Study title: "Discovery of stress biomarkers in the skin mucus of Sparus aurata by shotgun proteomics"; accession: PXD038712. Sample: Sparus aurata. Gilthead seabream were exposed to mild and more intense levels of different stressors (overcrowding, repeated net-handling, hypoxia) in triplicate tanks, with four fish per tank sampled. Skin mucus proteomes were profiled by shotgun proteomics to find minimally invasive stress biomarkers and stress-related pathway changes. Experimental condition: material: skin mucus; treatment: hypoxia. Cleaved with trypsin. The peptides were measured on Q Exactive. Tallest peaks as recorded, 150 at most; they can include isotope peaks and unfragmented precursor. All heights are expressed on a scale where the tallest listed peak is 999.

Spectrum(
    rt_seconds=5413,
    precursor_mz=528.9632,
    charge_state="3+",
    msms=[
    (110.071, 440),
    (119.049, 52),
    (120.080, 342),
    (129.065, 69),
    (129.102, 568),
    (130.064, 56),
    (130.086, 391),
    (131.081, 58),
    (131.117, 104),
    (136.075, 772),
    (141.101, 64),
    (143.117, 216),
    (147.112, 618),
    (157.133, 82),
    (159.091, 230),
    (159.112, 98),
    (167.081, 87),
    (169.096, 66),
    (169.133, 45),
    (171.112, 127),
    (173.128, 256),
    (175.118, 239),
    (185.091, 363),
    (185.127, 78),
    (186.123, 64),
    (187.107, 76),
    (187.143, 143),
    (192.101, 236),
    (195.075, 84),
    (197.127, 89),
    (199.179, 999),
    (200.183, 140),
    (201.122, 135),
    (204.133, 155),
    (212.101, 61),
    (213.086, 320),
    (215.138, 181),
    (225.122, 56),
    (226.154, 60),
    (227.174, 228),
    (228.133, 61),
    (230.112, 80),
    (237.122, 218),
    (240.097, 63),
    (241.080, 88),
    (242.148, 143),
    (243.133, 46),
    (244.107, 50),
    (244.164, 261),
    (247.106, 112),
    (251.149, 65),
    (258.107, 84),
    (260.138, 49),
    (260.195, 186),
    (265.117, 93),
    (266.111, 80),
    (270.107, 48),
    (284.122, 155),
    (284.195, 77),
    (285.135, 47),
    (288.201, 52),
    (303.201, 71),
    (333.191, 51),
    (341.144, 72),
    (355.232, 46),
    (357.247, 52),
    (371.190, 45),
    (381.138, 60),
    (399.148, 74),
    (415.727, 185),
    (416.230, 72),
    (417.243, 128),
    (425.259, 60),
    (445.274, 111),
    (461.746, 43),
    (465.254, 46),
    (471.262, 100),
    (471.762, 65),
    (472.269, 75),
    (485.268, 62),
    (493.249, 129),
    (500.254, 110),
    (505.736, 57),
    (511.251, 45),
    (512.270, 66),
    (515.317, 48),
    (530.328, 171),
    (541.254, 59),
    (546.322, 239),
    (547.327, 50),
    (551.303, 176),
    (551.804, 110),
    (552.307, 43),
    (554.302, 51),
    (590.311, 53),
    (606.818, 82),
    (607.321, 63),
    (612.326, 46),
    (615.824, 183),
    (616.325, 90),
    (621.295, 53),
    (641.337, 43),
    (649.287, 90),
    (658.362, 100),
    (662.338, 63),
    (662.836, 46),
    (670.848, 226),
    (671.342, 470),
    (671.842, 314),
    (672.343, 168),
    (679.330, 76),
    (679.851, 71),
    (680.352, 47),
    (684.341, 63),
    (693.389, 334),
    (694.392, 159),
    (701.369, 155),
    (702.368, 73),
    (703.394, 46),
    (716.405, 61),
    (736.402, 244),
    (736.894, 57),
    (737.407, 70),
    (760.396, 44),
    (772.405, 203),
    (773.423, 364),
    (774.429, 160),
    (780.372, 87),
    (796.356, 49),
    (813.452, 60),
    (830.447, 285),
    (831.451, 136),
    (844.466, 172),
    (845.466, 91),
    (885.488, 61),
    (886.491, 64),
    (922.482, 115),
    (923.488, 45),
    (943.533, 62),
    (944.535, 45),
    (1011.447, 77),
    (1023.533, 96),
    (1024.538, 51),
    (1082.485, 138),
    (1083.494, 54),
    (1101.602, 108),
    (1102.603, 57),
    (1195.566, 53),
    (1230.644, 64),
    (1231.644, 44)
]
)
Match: LLQEGTLHFTGGALK
Confidence in the match: almost certain
Formula: C72H117N19O21 | Theoretical neutral mass: 1583.8671 Da | Precursor error: +0.4 ppm | Intensity explained: 42% | Residues whose order the peaks leave open: G5-T6, G11-A13
Ion assignments: immonium H = 110.071; immonium F = 120.080; y1-H2O = 129.102; y1-NH3 = 130.086; y1 = 147.112; a2 = 199.179; a2 isotope = 200.183; b2 = 227.174; int(GAL) = 242.148; y2 = 260.195; b3 = 355.232; int(LQE) = 371.190; y8 2+ = 415.727; y8 2+ isotope = 416.230; y5 = 445.274; y6 = 546.322; y6 isotope = 547.327; y11 2+ = 551.303; y11 2+ isotope = 551.804; y11 2+ 2nd isotope = 552.307; b11-H2O 2+ = 590.311; y12-H2O 2+ = 606.818; y12-H2O 2+ isotope = 607.321; y12 2+ = 615.824; y12 2+ isotope = 616.325; y13-H2O 2+ = 670.848; y13-NH3 2+ = 671.342; y13-NH3 2+ isotope = 671.842; y13-NH3 2+ 2nd isotope = 672.343; y13 2+ = 679.851; y13 2+ isotope = 680.352; y7 = 693.389; y7 isotope = 694.392; y8 = 830.447; y8 isotope = 831.451; y9 = 943.533; y9 isotope = 944.535; y11 = 1101.602; y11 isotope = 1102.603; y12 = 1230.644; y12 isotope = 1231.644